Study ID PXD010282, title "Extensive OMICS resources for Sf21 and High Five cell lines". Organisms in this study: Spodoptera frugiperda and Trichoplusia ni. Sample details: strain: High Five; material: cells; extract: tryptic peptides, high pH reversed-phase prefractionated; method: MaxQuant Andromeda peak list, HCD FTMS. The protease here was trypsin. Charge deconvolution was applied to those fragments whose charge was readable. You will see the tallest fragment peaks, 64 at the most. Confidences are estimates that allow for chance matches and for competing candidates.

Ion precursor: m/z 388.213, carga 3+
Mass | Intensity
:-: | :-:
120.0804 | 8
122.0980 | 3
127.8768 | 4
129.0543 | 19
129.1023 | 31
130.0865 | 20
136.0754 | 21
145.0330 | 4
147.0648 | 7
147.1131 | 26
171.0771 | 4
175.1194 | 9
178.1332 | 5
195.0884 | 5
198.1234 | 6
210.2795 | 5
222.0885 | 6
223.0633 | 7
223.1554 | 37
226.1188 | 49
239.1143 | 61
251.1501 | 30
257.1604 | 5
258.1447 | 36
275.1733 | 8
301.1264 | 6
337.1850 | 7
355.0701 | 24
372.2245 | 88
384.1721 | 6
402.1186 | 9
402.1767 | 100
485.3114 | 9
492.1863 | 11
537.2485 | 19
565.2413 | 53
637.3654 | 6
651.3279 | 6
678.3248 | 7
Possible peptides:
#1 THYYILPQK, 0.99
Modifications: none
Molecular formula: C56H83N13O14
Bonds covered: 7 of 8
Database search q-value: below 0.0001
Taxon: Trichoplusia ni
Explained peaks: 129.1023 y1-H2O, 130.0865 y1-NH3, 136.0754 imm(Y), 147.1131 y1, 198.1234 int(PQ-CO), 226.1188 int(PQ), 239.1143 b2, 257.1604 y2-H2O, 258.1447 y2-NH3, 275.1733 y2, 372.2245 y3, 402.1767 b3, 485.3114 y4, 537.2485 a4, 565.2413 b4, 678.3248 b5